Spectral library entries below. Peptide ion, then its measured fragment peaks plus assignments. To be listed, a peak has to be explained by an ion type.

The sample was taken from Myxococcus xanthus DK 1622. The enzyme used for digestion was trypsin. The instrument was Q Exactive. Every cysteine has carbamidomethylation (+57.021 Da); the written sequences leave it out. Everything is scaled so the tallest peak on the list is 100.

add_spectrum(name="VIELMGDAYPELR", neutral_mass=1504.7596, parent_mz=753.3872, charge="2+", peak_list=[(920.447, 100.0, "y8"), (185.165, 98.5, "a2"), (213.160, 85.0, "b2"), (342.202, 80.8, "b3"), (1051.488, 70.4, "y9"), (748.398, 50.5, "y6"), (514.298, 43.9, "y4"), (1293.615, 36.4, "y11"), (243.134, 32.9, "int. IE"), (1164.571, 31.4, "y10"), (288.203, 26.0, "y2"), (677.361, 21.9, "y5"), (215.139, 19.8, "int. IE-28"), (455.286, 18.2, "b4"), (175.119, 17.7, "y1"), (863.425, 17.1, "y7"), (356.218, 11.6, "int. IEL"), (497.272, 11.2, "y4-17"), (104.053, 8.3, "immonium M"), (1275.603, 6.2, "y11-18"), (374.174, 6.1, "int. ELM"), (356.164, 5.8, "int. ELM-18"), (427.290, 5.7, "a4"), (304.096, 5.3, "int. MGD"), (245.132, 5.1, "int. LM"), (217.137, 4.6, "int. LM-28"), (136.076, 3.7, "immonium Y"), (314.207, 3.7, "a3"), (225.123, 2.9, "int. IE-18"), (324.191, 2.8, "b3-18"), (417.178, 2.4, "int. LMGD"), (271.175, 2.2, "y2-17"), (340.186, 2.2, "int. PEL"), (227.103, 2.2, "int. PE"), (375.134, 1.9, "int. MGDA"), (417.244, 1.8, "y3"), (487.259, 1.8, "int. IELM"), (660.338, 1.7, "y5-17")])
Estimated probability: 99%